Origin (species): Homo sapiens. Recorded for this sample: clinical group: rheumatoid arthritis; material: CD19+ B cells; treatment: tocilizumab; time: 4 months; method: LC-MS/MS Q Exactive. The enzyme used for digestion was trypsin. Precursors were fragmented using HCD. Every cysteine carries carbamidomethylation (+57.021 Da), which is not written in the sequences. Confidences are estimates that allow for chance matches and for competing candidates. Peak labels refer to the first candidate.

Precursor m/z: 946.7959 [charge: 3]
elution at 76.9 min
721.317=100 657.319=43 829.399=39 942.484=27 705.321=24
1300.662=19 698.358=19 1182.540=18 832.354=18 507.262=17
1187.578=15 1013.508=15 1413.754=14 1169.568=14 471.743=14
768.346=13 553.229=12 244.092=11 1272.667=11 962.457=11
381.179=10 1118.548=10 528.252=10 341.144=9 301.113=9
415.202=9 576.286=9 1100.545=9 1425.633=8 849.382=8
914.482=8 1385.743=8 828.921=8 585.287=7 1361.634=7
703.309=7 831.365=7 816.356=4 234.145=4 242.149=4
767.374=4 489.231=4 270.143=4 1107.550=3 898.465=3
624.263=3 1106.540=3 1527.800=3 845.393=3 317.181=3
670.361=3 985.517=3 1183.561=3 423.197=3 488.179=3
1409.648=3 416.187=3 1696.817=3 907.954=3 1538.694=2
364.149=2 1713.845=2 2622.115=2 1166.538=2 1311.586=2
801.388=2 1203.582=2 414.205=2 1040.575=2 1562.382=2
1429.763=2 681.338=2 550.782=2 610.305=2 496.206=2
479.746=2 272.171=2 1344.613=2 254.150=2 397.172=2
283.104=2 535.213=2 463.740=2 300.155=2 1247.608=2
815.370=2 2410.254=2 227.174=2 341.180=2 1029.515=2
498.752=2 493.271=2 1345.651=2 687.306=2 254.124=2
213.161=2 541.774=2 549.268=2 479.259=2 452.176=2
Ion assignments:
- 721.32: y7
- 657.32: y7-CH4SO
- 829.40: b7
- 942.48: b8
- 1300.66: b12
- 698.36: b6
- 1182.54: y11
- 832.35: y8-NH3
- 507.26: b9^2
- 1187.58: b11
- 1013.51: b9
- 1413.75: b13
- 1169.57: b11-H2O
- 471.74: b8^2
- 553.23: y5
- 244.09: int. NE
- 1272.67: a12
- 962.46: y9
- 381.18: y3
- 1118.55: y21-H2O^2
- 528.25: b4
- 341.14: int. PAGD
- 301.11: int. NEG
- 415.20: b7^2
- 1100.55: b10
- 1425.63: y13
- 849.38: y8
- 914.48: a8
- 828.92: b15^2
- 585.29: b11-H2O^2
- 1361.63: y13-CH4SO
- 703.31: y7-H2O
- 831.37: y8-H2O
- 234.15: y2
- 242.15: int. LQ
- 489.23: y5-CH4SO
- 898.47: y9-CH4SO
- 624.26: y6
- 1527.80: b14
- 317.18: y3-CH4SO
- 670.36: a6
- 985.52: a9
- 488.18: int. PAGDM(ox)
- 416.19: y8-H2O^2
- 1696.82: b16-NH3
- 1538.69: y14
- 364.15: y3-NH3
- 1713.85: b16
- 1311.59: y12
- 681.34: b6-NH3
- 550.78: b10^2
- 496.21: y4
- 283.10: int. NEG-H2O
- 535.21: y5-H2O
- 300.16: int. EGL
- 227.17: int. LL
- 498.75: b9-NH3^2
- 254.12: b2-NH3
- 541.77: b10-H2O^2
Ranked matches:
- NRQEGLMIASSLLNEGYLQPAGDM(ox)SK | 99%
Modified residues: oxidation on M24
Monoisotopic mass: 2837.3688 Da
Bond coverage: 20 of 25
Protein: Pleckstrin (PLEK, P08567)
Residues: 173-198
Organism: Homo sapiens